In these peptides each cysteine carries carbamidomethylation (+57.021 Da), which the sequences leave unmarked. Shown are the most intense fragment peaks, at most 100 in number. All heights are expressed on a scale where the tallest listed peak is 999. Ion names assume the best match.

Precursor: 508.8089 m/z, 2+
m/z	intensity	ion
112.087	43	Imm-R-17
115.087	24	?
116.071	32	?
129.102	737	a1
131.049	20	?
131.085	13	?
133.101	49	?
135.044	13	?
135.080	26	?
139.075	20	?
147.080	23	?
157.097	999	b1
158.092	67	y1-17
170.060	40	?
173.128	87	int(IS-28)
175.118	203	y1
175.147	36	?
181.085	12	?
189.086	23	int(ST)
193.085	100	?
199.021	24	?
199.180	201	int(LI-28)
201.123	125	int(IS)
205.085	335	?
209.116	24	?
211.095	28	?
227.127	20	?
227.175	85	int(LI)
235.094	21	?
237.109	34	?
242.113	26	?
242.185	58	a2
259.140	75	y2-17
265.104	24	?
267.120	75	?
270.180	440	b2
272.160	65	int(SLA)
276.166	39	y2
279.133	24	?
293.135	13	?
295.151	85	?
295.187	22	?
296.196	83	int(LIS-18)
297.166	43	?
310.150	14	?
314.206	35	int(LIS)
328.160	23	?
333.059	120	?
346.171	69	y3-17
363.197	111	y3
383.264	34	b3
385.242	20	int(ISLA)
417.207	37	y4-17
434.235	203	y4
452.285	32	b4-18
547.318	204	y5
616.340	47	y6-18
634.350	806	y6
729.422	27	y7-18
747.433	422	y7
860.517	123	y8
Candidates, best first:
  (carb)-LLISLASTR | highly likely, 85%
Monoisotopic mass: 1015.6026 Da; Error: +0.6 ppm; Matched intensity: 80%; Backbone bonds with an ion: 8 of 8; Protein's organism: Rattus norvegicus; Precursor neutral mass: 1015.603 Da; Order not fixed by the main ion series: none

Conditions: Material from Rattus norvegicus was analysed. Digestion was done with trypsin.